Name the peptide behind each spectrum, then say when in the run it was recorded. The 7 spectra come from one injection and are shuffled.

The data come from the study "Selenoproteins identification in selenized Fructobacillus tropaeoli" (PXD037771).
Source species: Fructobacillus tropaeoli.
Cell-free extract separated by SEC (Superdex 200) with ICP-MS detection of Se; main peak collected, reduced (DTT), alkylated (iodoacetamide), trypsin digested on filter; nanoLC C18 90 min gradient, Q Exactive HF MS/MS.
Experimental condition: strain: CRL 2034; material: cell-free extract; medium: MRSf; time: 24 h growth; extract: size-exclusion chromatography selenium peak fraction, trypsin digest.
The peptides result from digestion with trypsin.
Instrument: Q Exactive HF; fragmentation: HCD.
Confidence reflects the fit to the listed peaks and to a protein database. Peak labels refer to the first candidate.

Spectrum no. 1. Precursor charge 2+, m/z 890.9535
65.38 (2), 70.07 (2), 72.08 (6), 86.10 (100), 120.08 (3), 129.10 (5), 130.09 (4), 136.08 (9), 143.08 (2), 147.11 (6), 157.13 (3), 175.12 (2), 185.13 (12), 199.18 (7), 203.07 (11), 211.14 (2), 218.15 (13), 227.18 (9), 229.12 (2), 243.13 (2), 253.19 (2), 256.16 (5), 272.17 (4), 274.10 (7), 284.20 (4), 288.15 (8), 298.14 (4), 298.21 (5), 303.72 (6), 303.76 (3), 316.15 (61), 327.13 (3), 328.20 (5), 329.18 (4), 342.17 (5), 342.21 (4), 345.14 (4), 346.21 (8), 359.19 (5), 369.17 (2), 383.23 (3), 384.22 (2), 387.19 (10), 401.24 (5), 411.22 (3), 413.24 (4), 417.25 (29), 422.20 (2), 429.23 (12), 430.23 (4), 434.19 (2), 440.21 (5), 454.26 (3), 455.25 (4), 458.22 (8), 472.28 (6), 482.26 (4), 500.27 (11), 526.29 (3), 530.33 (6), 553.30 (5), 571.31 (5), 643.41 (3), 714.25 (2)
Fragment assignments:
86.10 immonium L/I
129.10 y1-H2O
130.09 y1-NH3
136.08 immonium Y
143.08 int(AA)
147.11 y1
157.13 int(LA-CO)
185.13 int(LA)
199.18 int(LL-CO)
203.07 b2
218.15 y2
227.18 int(LL)
229.12 int(DL)
256.16 int(LAA)
288.15 a3
298.14 b3-H2O
298.21 int(LLA)
316.15 b3
328.20 y3-H2O
329.18 y3-NH3
346.21 y3
401.24 a4
411.22 b4-H2O
417.25 y4
429.23 b4
472.28 a5
482.26 b5-H2O
500.27 b5
530.33 y5
553.30 b6-H2O
571.31 b6
643.41 y6
Best match: SDLLAAYSDSDLIAQAK - secure, 99%
RT (min): 61.6

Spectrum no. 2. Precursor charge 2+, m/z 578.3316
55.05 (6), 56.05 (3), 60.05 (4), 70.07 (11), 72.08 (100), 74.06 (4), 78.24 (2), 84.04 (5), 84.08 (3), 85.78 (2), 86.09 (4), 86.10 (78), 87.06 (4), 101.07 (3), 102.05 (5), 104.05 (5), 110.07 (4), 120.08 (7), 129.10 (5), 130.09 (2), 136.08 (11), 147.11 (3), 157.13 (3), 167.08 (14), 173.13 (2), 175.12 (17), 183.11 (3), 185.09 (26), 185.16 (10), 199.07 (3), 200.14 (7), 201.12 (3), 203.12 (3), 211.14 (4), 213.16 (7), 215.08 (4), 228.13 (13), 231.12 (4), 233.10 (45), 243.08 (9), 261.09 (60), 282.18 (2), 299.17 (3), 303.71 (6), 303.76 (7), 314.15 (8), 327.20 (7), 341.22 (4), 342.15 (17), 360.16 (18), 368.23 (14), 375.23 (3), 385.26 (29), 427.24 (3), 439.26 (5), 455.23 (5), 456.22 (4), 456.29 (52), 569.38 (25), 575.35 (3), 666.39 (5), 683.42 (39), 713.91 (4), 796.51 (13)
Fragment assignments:
70.07 immonium P
72.08 immonium V
84.04 immonium E-H2O
86.10 immonium L/I
87.06 immonium N
102.05 a1
104.05 immonium M
175.12 y1
185.16 int(VL-CO)
200.14 int(LN-CO)
203.12 int(MV-CO)
211.14 int(PL)
213.16 int(VL)
228.13 int(LN)
231.12 int(MV)
233.10 a2
243.08 b2-H2O
261.09 b2
282.18 int(IAP)
299.17 int(NIA)
327.20 int(VLN)
341.22 int(LNI)
342.15 b3-H2O
360.16 b3
368.23 y3-NH3
385.26 y3
439.26 y4-NH3
455.23 b4-H2O
456.29 y4
569.38 y5
666.39 y6-NH3
683.42 y6
796.51 y7
Best match: EMVLNIAPLR - secure, 99%
RT (min): 61.3

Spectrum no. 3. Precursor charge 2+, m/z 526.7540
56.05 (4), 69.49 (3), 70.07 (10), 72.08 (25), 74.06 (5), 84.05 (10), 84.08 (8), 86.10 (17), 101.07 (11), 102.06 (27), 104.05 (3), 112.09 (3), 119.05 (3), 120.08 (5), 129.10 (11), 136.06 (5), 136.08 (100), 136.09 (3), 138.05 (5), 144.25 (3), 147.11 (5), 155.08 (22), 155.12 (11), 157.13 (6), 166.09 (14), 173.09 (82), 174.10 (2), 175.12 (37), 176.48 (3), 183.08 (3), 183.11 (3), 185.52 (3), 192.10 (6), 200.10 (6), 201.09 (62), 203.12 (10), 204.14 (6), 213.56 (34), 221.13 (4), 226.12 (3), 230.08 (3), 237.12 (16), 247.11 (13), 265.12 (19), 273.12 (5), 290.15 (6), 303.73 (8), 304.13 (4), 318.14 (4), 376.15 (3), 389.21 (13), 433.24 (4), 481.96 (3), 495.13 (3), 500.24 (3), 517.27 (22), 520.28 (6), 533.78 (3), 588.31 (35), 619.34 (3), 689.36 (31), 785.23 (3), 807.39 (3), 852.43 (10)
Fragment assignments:
72.08 immonium V
74.06 immonium T
84.05 immonium E-H2O
101.07 immonium Q
102.06 immonium E
112.09 immonium R-NH3
136.08 immonium Y
173.09 a2
175.12 y1
183.08 b2-H2O
200.10 int(AQ)
201.09 b2
237.12 int(YT-CO)
247.11 int(YT-H2O)
265.12 int(YT)
273.12 y2-NH3
290.15 y2
389.21 y3
500.24 y4-NH3
517.27 y4
588.31 y5
689.36 y6
852.43 y7
Best match: AEYTAQVDR - secure, 99%
RT (min): 32.4

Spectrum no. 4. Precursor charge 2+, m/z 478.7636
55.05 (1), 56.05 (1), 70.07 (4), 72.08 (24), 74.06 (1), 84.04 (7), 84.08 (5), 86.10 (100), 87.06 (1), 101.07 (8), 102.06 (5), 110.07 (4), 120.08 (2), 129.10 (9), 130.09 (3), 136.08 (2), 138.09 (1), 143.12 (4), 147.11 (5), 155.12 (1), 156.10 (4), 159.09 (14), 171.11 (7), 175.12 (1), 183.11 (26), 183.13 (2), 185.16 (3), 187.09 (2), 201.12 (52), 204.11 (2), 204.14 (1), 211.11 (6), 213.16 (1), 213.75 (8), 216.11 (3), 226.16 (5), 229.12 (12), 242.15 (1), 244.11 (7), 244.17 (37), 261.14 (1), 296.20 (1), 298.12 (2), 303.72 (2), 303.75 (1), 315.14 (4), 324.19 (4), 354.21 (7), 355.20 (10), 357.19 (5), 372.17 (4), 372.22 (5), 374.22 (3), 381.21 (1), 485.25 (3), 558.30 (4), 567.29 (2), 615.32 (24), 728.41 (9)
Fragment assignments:
70.07 immonium P
72.08 immonium V
84.04 immonium E-H2O
84.08 immonium K-NH3
86.10 immonium L/I
101.07 immonium Q
102.06 a1
129.10 y1-H2O
130.09 y1-NH3
143.12 int(LG-CO)
147.11 y1
159.09 immonium W
171.11 int(LG)
185.16 int(VL-CO)
201.12 a2
211.11 b2-H2O
213.16 int(VL)
216.11 int(GW-CO)
226.16 y2-H2O
229.12 b2
244.11 int(GW)
244.17 y2
315.14 int(WQ)
324.19 b3-H2O
354.21 y3-H2O
355.20 y3-NH3
357.19 int(LGW)
372.17 int(GWQ)
372.22 y3
381.21 b4-H2O
485.25 int(LGWQ)
558.30 y4
567.29 b5-H2O
615.32 y5
728.41 y6
Best match: EVLGWQPK - secure, 99%
RT (min): 49.2

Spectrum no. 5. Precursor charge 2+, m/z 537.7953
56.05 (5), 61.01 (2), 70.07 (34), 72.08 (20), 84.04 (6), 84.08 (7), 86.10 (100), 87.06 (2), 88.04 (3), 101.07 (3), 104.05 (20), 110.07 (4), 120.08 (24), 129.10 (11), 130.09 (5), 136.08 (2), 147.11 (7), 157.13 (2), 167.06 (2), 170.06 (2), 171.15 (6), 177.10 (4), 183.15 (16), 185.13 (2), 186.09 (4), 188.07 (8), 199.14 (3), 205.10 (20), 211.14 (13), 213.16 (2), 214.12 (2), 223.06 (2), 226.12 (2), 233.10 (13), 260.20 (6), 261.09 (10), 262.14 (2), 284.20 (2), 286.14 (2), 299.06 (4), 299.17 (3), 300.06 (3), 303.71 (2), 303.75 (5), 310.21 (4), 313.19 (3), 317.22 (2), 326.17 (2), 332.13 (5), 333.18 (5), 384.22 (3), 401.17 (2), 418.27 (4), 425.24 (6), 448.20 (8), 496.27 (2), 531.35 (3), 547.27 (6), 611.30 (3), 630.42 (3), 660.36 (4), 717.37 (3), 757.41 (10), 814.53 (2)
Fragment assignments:
70.07 immonium P
72.08 immonium V
84.08 immonium K-NH3
86.10 immonium L/I
88.04 immonium D
120.08 immonium F
129.10 y1-H2O
130.09 y1-NH3
147.11 y1
177.10 a2
183.15 int(LP-CO)
205.10 b2
211.14 int(LP)
213.16 int(LV)
262.14 y2
286.14 int(VDA)
310.21 int(PLV)
333.18 y3
401.17 int(VDAD)
425.24 int(PLVD)
448.20 y4
496.27 int(PLVDA)
547.27 y5
611.30 int(PLVDAD)
660.36 y6
757.41 y7
Best match: FGLPLVDADK - secure, 99%
Likely co-fragmented peptide: MEALVLTGLK, 2+, precursor 537.82. Ions: y2 260.20, b2 261.09, y3 317.22, b3 332.13, y4 418.27, y5 531.35, y6 630.42, y8 814.53
RT (min): 60.3

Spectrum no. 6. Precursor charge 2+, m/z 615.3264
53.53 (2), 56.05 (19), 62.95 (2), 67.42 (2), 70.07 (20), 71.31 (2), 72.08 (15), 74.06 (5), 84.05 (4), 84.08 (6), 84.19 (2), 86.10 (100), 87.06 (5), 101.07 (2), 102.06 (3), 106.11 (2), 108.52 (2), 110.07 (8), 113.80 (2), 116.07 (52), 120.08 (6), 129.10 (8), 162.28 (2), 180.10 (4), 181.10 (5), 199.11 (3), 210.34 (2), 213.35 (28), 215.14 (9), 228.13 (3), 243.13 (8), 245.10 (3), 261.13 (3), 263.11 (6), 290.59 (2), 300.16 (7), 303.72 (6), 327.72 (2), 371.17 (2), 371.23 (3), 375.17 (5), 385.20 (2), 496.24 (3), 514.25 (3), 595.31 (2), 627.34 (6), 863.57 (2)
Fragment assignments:
70.07 immonium P
72.08 immonium V
84.05 immonium E-H2O
86.10 immonium L/I
87.06 immonium N
102.06 immonium E
116.07 y1
199.11 y2-CH4SO
215.14 a2
228.13 int(IN)
243.13 b2
261.13 int(LM(+15.99))
263.11 y2
300.16 b3
375.17 int(NLM(+15.99))
496.24 b5-H2O
514.25 b5
627.34 b6
Best match: IEGVDLINLM(+15.99)P - secure, 99%
RT (min): 71.1

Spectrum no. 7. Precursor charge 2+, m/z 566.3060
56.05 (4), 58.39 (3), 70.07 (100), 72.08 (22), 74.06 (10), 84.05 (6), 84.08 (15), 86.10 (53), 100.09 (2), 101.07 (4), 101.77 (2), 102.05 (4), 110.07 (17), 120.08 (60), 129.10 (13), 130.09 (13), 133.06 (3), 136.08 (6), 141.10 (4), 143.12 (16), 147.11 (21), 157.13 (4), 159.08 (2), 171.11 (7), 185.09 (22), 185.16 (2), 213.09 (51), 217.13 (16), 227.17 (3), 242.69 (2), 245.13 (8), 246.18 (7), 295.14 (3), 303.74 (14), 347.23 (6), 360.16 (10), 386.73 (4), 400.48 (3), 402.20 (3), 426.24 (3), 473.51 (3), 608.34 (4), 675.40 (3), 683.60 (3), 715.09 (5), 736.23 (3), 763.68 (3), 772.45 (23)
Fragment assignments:
70.07 immonium P
72.08 immonium V
74.06 immonium T
84.05 immonium Q-NH3
84.08 immonium K-NH3
86.10 immonium L/I
101.07 immonium Q
120.08 immonium F
129.10 y1-H2O
130.09 y1-NH3
147.11 y1
185.09 int(PS)
213.09 int(PD)
217.13 a2
245.13 b2
246.18 y2
347.23 y3
360.16 b3
386.73 y7 2+
426.24 int(PSQL)
675.40 y6
772.45 y7
Best match: FPDPSQLTVK - secure, 99%
RT (min): 52.5